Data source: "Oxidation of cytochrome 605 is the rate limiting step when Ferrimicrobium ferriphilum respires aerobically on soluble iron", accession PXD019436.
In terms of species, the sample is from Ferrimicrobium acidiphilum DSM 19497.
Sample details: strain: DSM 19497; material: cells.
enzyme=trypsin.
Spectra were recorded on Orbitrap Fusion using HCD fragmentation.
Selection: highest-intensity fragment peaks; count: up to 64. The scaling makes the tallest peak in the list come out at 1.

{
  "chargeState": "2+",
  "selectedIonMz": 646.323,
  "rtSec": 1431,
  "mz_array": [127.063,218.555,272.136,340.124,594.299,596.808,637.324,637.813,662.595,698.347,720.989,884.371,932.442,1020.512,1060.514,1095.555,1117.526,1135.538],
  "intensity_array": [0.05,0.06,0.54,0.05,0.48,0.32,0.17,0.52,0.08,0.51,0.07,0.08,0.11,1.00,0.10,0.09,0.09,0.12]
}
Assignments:
272.136  b2
594.299  y5
637.324  p-H2O²⁺
637.813  p-NH3²⁺
698.347  b6
932.442  b8
1020.512  y9
1060.514  b9
1117.526  b10
1135.538  y10
Rank 1: RDPTLDSFQGR
Probability: 99%
Modified residues: none
Theoretical neutral mass: 1290.6317 Da
Explained intensity: 82%
Bond coverage: 6 of 10
Protein match: 6-phosphogluconate dehydrogenase, NADP(+)-dependent, decarboxylating (gndA, A0A0D8FRN7)
Neutral mass: 1290.631 Da